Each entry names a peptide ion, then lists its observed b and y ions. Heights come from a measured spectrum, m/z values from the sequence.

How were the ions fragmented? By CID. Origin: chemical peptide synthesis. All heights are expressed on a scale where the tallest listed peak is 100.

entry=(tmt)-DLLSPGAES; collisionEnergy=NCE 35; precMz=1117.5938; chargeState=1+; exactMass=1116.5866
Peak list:
345.20 | 30 b1;
458.28 | 48 b2;
460.20 | 7 y5;
547.24 | 4 y6;
571.37 | 78 b3;
658.40 | 100 b4;
755.45 | 4 b5;
773.40 | 1 y8;
812.47 | 20 b6;
883.51 | 43 b7;
1012.55 | 70 b8

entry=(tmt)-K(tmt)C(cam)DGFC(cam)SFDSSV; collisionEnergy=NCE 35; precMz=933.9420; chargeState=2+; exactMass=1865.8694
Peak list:
587.43 | 6 b1;
613.81 | 9 b6++;
657.32 | 8 b7++;
730.86 | 7 b8++;
747.46 | 2 b2;
788.37 | 100 b9++;
801.31 | 5 y7;
831.89 | 40 b10++;
862.49 | 61 b3;
875.40 | 32 b11++;
919.51 | 3 b4;
1005.40 | 8 y9;
1066.58 | 7 b5;
1226.61 | 3 b6;
1280.46 | 1 y11;
1313.64 | 2 b7;
1460.71 | 2 b8

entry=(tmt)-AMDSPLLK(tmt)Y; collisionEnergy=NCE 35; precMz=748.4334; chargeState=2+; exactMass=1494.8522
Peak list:
301.21 | 7 b1;
432.25 | 8 b2;
475.30 | 2 y6++;
539.34 | 14 y2;
547.27 | 89 b3;
634.31 | 17 b4;
652.42 | 8 y3;
657.90 | 100 b8++;
731.36 | 6 b5;
765.51 | 2 y4;
844.44 | 6 b6;
862.56 | 16 y5;
949.59 | 75 y6;
957.53 | 8 b7;
1064.62 | 7 y7;
1195.66 | 7 y8

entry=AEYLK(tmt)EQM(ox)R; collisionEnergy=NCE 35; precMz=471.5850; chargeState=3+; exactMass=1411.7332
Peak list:
175.12 | 5 y1;
201.09 | 12 b2;
322.15 | 8 y2;
364.15 | 10 b3;
417.75 | 18 b5++;
450.21 | 37 y3;
477.23 | 2 b4;
482.27 | 3 b6++;
525.30 | 32 y6++;
546.30 | 10 b7++;
579.26 | 26 y4;
606.83 | 100 y7++;
619.82 | 4 b8++;
671.36 | 4 y8++

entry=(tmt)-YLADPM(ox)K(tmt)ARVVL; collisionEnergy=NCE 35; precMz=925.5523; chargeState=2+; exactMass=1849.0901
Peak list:
393.23 | 4 b1;
486.34 | 2 y4;
506.32 | 5 b2;
531.34 | 1 y7++;
557.38 | 1 y5;
577.35 | 5 b3;
579.87 | 15 y8++;
692.38 | 100 b4;
729.44 | 11 y11++;
760.94 | 2 b9++;
810.47 | 3 b10++;
860.01 | 16 b11++;
1158.72 | 53 y8;
1273.75 | 2 y9;
1344.79 | 2 y10;
1457.87 | 1 y11

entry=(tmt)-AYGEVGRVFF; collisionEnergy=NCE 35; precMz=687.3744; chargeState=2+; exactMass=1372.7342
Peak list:
301.21 | 27 b1;
313.15 | 13 y2;
412.22 | 1 y3;
464.27 | 21 b2;
481.77 | 97 b7++;
521.29 | 11 b3;
531.30 | 29 b8++;
568.32 | 3 y4;
604.83 | 61 b9++;
625.35 | 12 y5;
650.33 | 100 b4;
724.41 | 72 y6;
749.40 | 32 b5;
806.42 | 13 b6;
853.46 | 6 y7;
910.48 | 37 y8;
962.53 | 3 b7;
1061.59 | 2 b8;
1073.54 | 54 y9

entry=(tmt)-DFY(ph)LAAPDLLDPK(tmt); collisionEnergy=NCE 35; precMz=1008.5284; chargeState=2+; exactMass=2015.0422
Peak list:
345.20 | 3 b1;
376.28 | 11 y1;
473.33 | 91 y2;
492.27 | 2 b2;
588.36 | 5 y3;
701.44 | 3 y4;
735.30 | 5 b3;
762.90 | 3 y11++;
814.52 | 8 y5;
836.43 | 1 y12++;
848.38 | 12 b4;
919.42 | 20 b5;
929.55 | 12 y6;
990.45 | 100 b6;
1026.60 | 17 y7;
1087.51 | 2 b7;
1097.64 | 10 y8;
1168.68 | 5 y9;
1202.53 | 12 b8;
1281.76 | 3 y10;
1315.62 | 3 b9;
1428.70 | 6 b10;
1543.73 | 69 b11;
1671.86 | 3 y12

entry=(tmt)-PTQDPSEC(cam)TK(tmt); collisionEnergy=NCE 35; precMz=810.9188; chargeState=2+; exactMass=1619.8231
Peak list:
376.28 | 6 y1;
428.27 | 2 b2;
475.74 | 1 y6++;
477.32 | 2 y2;
556.33 | 5 b3;
637.35 | 9 y3;
671.36 | 100 b4;
766.40 | 11 y4;
768.41 | 5 b5;
853.43 | 1 y5;
855.44 | 1 b6;
950.48 | 97 y6;
984.48 | 5 b7;
1065.51 | 6 y7;
1144.51 | 1 b8;
1193.57 | 1 y8;
1245.56 | 2 b9;
1294.61 | 1 y9

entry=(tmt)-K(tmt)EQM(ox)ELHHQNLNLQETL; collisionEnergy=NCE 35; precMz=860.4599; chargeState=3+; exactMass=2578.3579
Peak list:
358.74 | 13 b2++;
362.19 | 3 y3;
490.25 | 5 y4;
560.81 | 15 b5++;
587.43 | 10 b1;
603.33 | 5 y5;
617.35 | 18 b6++;
673.84 | 3 y11++;
685.88 | 44 b7++;
716.47 | 8 b2;
717.38 | 8 y6;
730.39 | 13 y12++;
754.41 | 36 b8++;
794.91 | 36 y13++;
818.44 | 28 b9++;
830.46 | 15 y7;
844.53 | 5 b3;
875.46 | 21 b10++;
932.00 | 51 b11++;
989.02 | 62 b12++;
991.56 | 3 b4;
1045.56 | 100 b13++;
1072.56 | 3 y9;
1109.59 | 54 b14++;
1120.61 | 3 b5;
1174.12 | 26 b15++;
1209.62 | 8 y10;
1233.69 | 3 b6;
1370.75 | 5 b7

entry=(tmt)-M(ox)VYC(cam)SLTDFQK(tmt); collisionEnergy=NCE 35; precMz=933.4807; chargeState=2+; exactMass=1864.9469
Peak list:
376.28 | 12 y1;
651.40 | 100 y3;
766.43 | 12 y4;
867.48 | 25 y5;
1067.59 | 25 y7;
1215.56 | 38 b8;
1227.62 | 12 y8;
1390.69 | 25 y9;
1489.76 | 12 y10;
1490.69 | 12 b10

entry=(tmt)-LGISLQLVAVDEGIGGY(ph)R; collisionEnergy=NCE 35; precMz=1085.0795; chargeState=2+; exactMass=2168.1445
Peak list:
343.25 | 4 b1;
400.28 | 5 b2;
418.15 | 2 y2;
475.17 | 4 y3;
513.36 | 7 b3;
523.22 | 2 y9++;
532.19 | 4 y4;
600.39 | 5 b4;
608.27 | 2 y11++;
645.28 | 2 y5;
702.30 | 14 y6;
713.48 | 4 b5;
728.85 | 4 y13++;
785.39 | 6 y14++;
828.90 | 6 y15++;
831.34 | 16 y7;
841.53 | 14 b6;
885.45 | 6 y16++;
946.37 | 14 y8;
954.62 | 23 b7;
1045.44 | 100 y9;
1053.69 | 94 b8;
1116.47 | 20 y10;
1124.72 | 15 b9;
1215.54 | 12 y11;
1223.79 | 13 b10;
1328.62 | 6 y12;
1338.82 | 24 b11;
1456.68 | 2 y13;
1467.86 | 8 b12;
1524.88 | 3 b13;
1569.77 | 5 y14;
1637.97 | 5 b14;
1656.80 | 7 y15;
1694.99 | 2 b15;
1769.88 | 1 y16;
1826.90 | 4 y17;
1995.04 | 1 b17

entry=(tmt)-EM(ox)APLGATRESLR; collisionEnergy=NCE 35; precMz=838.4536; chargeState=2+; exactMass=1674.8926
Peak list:
359.21 | 19 b1;
375.24 | 35 y3;
504.28 | 13 y4;
506.25 | 10 b2;
550.31 | 6 y10++;
577.29 | 13 b3;
585.83 | 10 y11++;
586.82 | 6 b9++;
651.34 | 6 b10++;
659.35 | 100 y12++;
660.38 | 10 y5;
674.34 | 6 b4;
694.86 | 10 b11++;
751.40 | 23 b12++;
761.43 | 87 y6;
787.42 | 26 b5;
889.48 | 10 y8;
915.48 | 6 b7;
1016.53 | 6 b8;
1099.62 | 19 y10;
1170.66 | 13 y11;
1172.63 | 13 b9;
1301.67 | 32 b10;
1317.69 | 10 y12;
1501.79 | 32 b12

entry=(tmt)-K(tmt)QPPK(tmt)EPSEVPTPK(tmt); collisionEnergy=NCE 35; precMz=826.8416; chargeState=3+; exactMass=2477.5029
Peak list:
358.25 | 2 b2++;
376.28 | 5 y1;
385.75 | 1 y5++;
455.30 | 1 b4++;
473.33 | 45 y2;
542.32 | 1 y8++;
574.38 | 3 y3;
587.43 | 20 b1;
633.93 | 15 b5++;
671.43 | 63 y4;
698.45 | 100 b6++;
715.49 | 31 b2;
746.98 | 4 b7++;
770.50 | 17 y5;
785.47 | 4 y10++;
790.49 | 13 b8++;
812.54 | 13 b3;
833.99 | 3 y11++;
855.01 | 54 b9++;
882.52 | 34 y12++;
899.54 | 3 y6;
904.55 | 43 b10++;
946.55 | 3 y13++;
953.07 | 2 b11++;
986.57 | 2 y7;
1003.60 | 10 b12++;
1083.62 | 31 y8;
1212.67 | 3 y9;
1266.85 | 1 b5;
1395.89 | 4 b6;
1709.02 | 1 b9;
1764.03 | 2 y12;
1808.09 | 3 b10